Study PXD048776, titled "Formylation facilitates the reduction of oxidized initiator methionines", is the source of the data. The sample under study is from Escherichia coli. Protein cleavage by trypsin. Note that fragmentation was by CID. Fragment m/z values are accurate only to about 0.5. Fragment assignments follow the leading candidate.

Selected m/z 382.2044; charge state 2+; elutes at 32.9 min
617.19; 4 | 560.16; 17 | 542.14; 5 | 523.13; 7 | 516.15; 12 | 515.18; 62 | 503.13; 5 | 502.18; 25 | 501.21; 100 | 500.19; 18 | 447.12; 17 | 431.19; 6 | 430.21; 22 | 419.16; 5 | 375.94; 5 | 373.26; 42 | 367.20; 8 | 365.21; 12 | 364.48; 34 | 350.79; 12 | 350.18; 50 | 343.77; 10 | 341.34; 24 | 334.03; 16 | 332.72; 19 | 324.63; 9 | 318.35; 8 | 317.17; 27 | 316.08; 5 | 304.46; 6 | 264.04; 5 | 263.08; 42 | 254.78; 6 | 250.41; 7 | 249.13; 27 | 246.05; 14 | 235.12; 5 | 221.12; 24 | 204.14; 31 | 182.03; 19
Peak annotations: 204.14 is y2, 317.17 is y3, 430.21 is y4, 501.21 is y5, 324.63 is y6++, 263.08 is b2, 334.03 is b3, 447.12 is b4, 560.16 is b5, 617.19 is b6, 316.08 is b3-H2O, 542.14 is b5-H2O, 235.12 is a2, 419.16 is a4, 373.26 is precursor-H2O++, 431.19 is y4 M+1, 502.18 is y5 M+1
Rank 1: DM(ox)ALLGK - 99%
Calculated mass: 762.3946 Da
Precursor error: -0.4 ppm
Intensity explained: 49%
Organism: Escherichia coli
Observed mass: 762.394 Da
Residues the ladder does not order: none